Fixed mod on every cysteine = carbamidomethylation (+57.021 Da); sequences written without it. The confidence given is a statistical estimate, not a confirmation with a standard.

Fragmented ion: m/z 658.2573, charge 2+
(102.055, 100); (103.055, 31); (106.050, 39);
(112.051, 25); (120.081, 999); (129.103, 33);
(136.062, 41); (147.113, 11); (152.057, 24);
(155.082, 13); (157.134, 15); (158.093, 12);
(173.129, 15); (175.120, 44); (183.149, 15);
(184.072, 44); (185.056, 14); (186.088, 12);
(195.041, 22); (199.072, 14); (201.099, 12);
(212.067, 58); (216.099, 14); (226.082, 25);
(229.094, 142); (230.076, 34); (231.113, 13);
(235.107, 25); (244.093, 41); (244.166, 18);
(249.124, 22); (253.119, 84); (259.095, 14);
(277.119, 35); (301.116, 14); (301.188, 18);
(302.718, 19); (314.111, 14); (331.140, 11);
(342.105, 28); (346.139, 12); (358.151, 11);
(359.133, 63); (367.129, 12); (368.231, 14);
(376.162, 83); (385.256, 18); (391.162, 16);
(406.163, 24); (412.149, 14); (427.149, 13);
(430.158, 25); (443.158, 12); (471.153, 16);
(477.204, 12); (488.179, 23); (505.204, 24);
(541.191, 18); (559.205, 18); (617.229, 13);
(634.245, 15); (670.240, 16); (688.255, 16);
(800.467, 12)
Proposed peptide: NNFEEADNEFS
Probability: 99%
Formula: C55H74N14O24
Cleavages seen: 6 of 10
From protein: Probable vesicular-fusion protein sec17 homolog (B1D1.150, Q9P6A5)
Position in protein: 282-292
Organism: Neurospora crassa
Measured neutral mass: 1314.500 Da
Order not shown by the fragments: A6-E9
Assignments: immonium E (102.055); y1 (106.050); immonium F (120.081); a2 (201.099); b2-NH3 (212.067); int(NE-CO) (216.099); int(NE-H2O) (226.082); b2 (229.094); int(DN) (230.076); y2-H2O (235.107); int(NE) (244.093); int(FE-CO) (249.124); y2 (253.119); int(EE) (259.095); int(FE) (277.119); int(ADN) (301.116); b3-H2O (358.151); b3-NH3 (359.133); b3 (376.162); int(NFE) (391.162); int(FEE) (406.163); int(EADN) (430.158); b4-NH3 (488.179); b4 (505.204); b5 (634.245); b6-NH3 (688.255)

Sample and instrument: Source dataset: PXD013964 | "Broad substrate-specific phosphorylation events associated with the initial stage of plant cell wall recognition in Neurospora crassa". The origin of the sample is Neurospora crassa. Conditions of this sample: strain: FGSC 2489; genotype: wild type; medium: Vogel's salts, pre-grown on 2% sucrose; treatment: D-galacturonic acid + L-rhamnose; dose: 1 mM each; time: 2 minute; extract: IMAC phosphopeptide enrichment. Proteins were digested with trypsin. The instrument in this experiment was Q Exactive.